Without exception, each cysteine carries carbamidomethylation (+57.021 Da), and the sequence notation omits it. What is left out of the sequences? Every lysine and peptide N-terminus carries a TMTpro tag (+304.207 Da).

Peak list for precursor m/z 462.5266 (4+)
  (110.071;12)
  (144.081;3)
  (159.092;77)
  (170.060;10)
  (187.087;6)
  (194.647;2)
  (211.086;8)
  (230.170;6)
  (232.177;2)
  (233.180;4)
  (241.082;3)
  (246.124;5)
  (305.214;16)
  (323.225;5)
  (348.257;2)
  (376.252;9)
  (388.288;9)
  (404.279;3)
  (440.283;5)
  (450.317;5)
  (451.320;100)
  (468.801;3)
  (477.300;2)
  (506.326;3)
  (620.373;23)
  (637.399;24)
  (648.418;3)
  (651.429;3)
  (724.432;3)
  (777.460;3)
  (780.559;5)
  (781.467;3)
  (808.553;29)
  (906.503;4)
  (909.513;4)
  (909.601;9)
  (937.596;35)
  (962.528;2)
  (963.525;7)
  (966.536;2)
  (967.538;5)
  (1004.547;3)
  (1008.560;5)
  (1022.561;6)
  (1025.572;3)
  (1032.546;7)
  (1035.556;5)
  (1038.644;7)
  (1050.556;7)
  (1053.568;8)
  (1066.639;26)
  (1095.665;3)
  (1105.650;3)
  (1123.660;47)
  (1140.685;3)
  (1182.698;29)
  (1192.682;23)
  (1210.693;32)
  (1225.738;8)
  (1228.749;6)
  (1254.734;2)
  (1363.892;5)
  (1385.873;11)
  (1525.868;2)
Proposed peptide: AKEEGSWK
Probability: 0.99
Elemental formula: C65[13C]21H138N14[15N]6O23; Precursor error: +0.1 ppm; Intensity explained: 70%; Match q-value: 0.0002; Species: Rattus norvegicus; Measured neutral mass: 1846.077 Da; Residues whose order the peaks leave open: none
Assignments:
- y1, 451.320
- imm W, 159.092
- b5, 1123.660
- b3, 937.596
- b6, 1210.693
- a6, 1182.698
- b2, 808.553
- b4, 1066.639
- y2, 637.399
- y2-NH3, 620.373
- b6-H2O, 1192.682
- cleaved tag, 305.214
- a3, 909.601
- b1, 376.252
- a4, 1038.644
- a2, 780.559
- a5, 1095.665
- b5-H2O, 1105.650
- y3, 724.432
- a1, 348.257

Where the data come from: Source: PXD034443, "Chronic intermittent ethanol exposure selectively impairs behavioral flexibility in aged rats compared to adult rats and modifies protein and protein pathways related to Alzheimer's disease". The sample comes from Rattus norvegicus. Experimental condition: material: hippocampus; time: aged (70 weeks old at start); tmt mix: ethanol gavage and water gavage rats; fraction: 9. Proteolytic enzyme: trypsin. The instrument in this experiment was Q Exactive HF.